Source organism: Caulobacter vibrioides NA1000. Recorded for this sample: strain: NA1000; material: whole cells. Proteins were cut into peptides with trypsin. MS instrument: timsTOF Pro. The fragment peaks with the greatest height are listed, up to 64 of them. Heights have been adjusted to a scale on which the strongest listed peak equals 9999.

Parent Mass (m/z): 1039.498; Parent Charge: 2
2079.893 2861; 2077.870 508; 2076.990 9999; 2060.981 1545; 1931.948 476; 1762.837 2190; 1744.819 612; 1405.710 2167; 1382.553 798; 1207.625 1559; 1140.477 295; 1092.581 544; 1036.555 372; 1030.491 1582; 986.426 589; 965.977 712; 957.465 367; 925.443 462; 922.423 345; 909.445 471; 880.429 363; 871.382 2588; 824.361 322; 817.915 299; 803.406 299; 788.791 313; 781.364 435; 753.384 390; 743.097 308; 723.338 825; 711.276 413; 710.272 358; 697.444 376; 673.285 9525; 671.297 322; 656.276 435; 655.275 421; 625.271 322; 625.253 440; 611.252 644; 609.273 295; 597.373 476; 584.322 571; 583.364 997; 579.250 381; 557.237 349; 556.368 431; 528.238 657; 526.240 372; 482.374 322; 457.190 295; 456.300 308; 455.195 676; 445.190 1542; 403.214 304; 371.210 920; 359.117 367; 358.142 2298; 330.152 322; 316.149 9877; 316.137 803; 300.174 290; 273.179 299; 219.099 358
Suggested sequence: WLAVLISHDGDPTPMEPAE
Confidence: firm, 99%
Mods: none | Formula: C93H140N22O30S | Calculated monoisotopic mass: 2076.9826 Da | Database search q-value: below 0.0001 | Source protein: Membrane permease (CCNA_02971, A0A0H3CB40) | Residues: 324-342 | Taxon: Caulobacter vibrioides | Residues whose order the peaks leave open: W1-L2, V4-L5, S7-G10, P12-T13, P14-M15
Interpreted peaks:
2079.893 2861 "?"; 2077.870 508 "?"; 2076.990 9999 "?"; 2060.981 1545 "?"; 1931.948 476 "?"; 1762.837 2190 "b16"; 1744.819 612 "b16-H2O"; 1405.710 2167 "b13"; 1382.553 798 "y13"; 1207.625 1559 "b11"; 1140.477 295 "?"; 1092.581 544 "b10"; 1036.555 372 "?"; 1030.491 1582 "parent-H2O^2"; 986.426 589 "y9"; 965.977 712 "b18^2"; 957.465 367 "?"; 925.443 462 "?"; 922.423 345 "?"; 909.445 471 "?"; 880.429 363 "?"; 871.382 2588 "y8"; 824.361 322 "?"; 817.915 299 "?"; 803.406 299 "?"; 788.791 313 "?"; 781.364 435 "?"; 753.384 390 "?"; 743.097 308 "?"; 723.338 825 "?"; 711.276 413 "?"; 710.272 358 "?"; 697.444 376 "?"; 673.285 9525 "y6"; 671.297 322 "?"; 656.276 435 "?"; 655.275 421 "y6-H2O"; 625.271 322 "?"; 625.253 440 "?"; 611.252 644 "?"; 609.273 295 "?"; 597.373 476 "?"; 584.322 571 "?"; 583.364 997 "b5"; 579.250 381 "?"; 557.237 349 "?"; 556.368 431 "?"; 528.238 657 "?"; 526.240 372 "?"; 482.374 322 "?"; 457.190 295 "?"; 456.300 308 "?"; 455.195 676 "int. PMEP"; 445.190 1542 "y4"; 403.214 304 "?"; 371.210 920 "b3"; 359.117 367 "?"; 358.142 2298 "int. PME"; 330.152 322 "?"; 316.149 9877 "y3"; 316.137 803 "?"; 300.174 290 "b2"; 273.179 299 "?"; 219.099 358 "y2"